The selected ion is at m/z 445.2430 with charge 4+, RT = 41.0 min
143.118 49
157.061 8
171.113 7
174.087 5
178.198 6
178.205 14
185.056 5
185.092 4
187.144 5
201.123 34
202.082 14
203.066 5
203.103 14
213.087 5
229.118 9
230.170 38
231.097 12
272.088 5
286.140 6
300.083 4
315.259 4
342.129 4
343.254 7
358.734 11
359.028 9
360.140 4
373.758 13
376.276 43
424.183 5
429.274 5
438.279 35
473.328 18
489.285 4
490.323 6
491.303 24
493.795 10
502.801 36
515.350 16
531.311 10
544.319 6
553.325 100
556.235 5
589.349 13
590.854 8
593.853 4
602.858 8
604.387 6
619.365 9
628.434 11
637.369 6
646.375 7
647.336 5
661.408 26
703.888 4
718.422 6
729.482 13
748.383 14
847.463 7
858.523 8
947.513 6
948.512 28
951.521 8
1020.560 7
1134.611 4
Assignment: GLNSDSVTEETLRK[+229.1629] (high, 99%)
Chemical formula: C71[13C]4H129N20[15N]O28
Precursor mass error: +0.5 ppm
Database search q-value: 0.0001
Neutral mass: 1776.943 Da
Order not fixed by the main ion series: G1-L2, N3-S4, T11-R13
Peaks accounted for: 553.325 y7++, 143.118 a2, 376.276 y1, 230.170 intact tag, 502.801 y6++, 438.279 y5++, 201.123 int(VT), 515.350 y2-NH3, 203.103 int(TE-CO), 202.082 int(NS), 373.758 y4++, 729.482 y4-NH3, 231.097 int(TE), 628.434 y3-NH3, 493.795 y6-H2O++, 858.523 y5-NH3, 602.858 y8++, 171.113 b2, 646.375 y9++, 637.369 y9-H2O++, 544.319 y7-H2O++, 174.087 int(NS-CO), 203.066 int(SD), 185.056 int(SD-H2O), 213.087 int(TE-H2O), 429.274 y5-H2O++, 556.235 b6-H2O, 593.853 y8-H2O++, 360.140 int(TEE), 703.888 y10++, 342.129 int(TEE-H2O)

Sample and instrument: Sample from Mus musculus. Sample conditions: run type: fraction series; material: liver; genotype: Hlcs floxed; time: 24 h fasted; tmt mix: eGFP-injected control and iCre-injected Hlcs liver knockout; fraction: 11. The peptides come from proteins digested with trypsin. The measurements used Orbitrap Fusion Lumos as the mass spectrometer and HCD for fragmentation.